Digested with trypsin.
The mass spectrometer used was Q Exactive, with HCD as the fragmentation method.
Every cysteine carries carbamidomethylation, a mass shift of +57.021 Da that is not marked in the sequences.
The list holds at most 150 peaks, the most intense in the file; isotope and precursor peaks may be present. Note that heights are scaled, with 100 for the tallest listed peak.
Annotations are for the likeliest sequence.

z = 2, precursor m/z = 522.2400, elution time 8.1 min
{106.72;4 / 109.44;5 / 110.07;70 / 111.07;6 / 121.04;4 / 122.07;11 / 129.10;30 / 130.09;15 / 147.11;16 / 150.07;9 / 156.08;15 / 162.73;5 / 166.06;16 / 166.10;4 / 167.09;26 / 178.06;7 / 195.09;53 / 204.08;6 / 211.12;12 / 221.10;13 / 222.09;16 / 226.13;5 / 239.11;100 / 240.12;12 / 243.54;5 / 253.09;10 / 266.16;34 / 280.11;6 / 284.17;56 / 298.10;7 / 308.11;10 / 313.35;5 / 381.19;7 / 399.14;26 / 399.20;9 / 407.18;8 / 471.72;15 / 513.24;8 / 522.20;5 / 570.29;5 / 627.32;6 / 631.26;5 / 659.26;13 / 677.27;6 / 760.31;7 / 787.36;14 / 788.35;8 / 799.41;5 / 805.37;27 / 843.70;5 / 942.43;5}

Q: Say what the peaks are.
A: [(147.11, "y1"), (284.17, "y2"), (399.20, "y3"), (805.37, "y6"), (942.43, "y7"), (471.72, "y7(2+)"), (239.11, "b2"), (399.14, "b3"), (760.31, "b6"), (129.10, "y1-18"), (130.09, "y1-17"), (266.16, "y2-18"), (381.19, "y3-18"), (627.32, "y5-18"), (787.36, "y6-18"), (788.35, "y6-17"), (221.10, "b2-18"), (211.12, "a2"), (513.24, "p-18(2+)"), (253.09, "DH internal"), (280.11, "CF-28 internal"), (298.10, "HC internal"), (308.11, "CF internal"), (407.18, "CFV internal"), (522.20, "CFVD internal"), (110.07, "immonium H"), (111.07, "immonium H 13C"), (240.12, "b2 13C")]

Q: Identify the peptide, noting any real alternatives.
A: THCFVDHK
P(correct): 0.99

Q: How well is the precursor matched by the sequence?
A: The error is 0.0 ppm, given a calculated m/z of 522.2400.